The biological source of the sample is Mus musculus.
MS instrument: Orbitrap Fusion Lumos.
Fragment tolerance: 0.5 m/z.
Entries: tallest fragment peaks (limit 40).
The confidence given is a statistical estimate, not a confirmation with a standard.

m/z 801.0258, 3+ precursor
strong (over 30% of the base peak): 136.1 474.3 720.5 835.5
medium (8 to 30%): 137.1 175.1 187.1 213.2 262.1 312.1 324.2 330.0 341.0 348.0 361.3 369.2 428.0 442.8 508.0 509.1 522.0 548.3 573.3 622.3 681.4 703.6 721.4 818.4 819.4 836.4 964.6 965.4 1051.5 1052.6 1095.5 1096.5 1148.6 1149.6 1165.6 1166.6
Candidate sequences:
* ISVS[Phospho]S[Phospho]DSVSTLNSEDFVLVSR: 20%
* IS[Phospho]VSS[Phospho]DSVSTLNSEDFVLVSR: 20%
* ISVSSDS[Phospho]VS[Phospho]TLNSEDFVLVSR: 10%
* ISVSSDS[Phospho]VST[Phospho]LNSEDFVLVSR: 5%
* none of these: 45%
Observed mass: 2400.056 Da
Matched peaks for the leading candidate:
175.1	y1
262.1	y2
361.3	y3
474.3	y4
573.3	y5
720.5	y6
835.5	y7
1051.5	y9
1165.6	y10
1148.6	y10-NH3
1095.5	y20-H3PO4^2+
369.2	b4-H3PO4
964.6	b17^2+ or y8
836.4	y7 isotope
1052.6	y9 isotope
1149.6	y10-NH3 isotope
1166.6	y10 isotope